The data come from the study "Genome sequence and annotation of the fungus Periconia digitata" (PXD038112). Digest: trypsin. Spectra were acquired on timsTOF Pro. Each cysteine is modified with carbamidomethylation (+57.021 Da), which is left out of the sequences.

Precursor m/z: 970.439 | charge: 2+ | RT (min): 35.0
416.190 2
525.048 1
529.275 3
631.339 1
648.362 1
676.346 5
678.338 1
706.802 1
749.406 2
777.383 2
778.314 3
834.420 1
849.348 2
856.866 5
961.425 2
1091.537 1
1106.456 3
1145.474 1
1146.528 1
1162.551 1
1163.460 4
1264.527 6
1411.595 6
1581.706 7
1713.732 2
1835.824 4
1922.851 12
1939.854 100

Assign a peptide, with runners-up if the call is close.
NLMGLFTGEQAEDEETR
P(correct): 99%

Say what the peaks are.
y6: 778.314
y7: 849.348
y9: 1106.456
y10: 1163.460
y11: 1264.527
y12: 1411.595
y14: 1581.706
y15^2: 856.866
b4: 416.190
b5: 529.275
b6: 676.346
b7: 777.383
b8: 834.420
b10: 1091.537
b11: 1162.551
y10-H2O: 1145.474
precursor-H2O^2: 961.425
precursor: 1939.854

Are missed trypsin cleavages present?
It has none.

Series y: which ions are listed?
y6, y7, y9, y10, y11, y12, y14 and y15.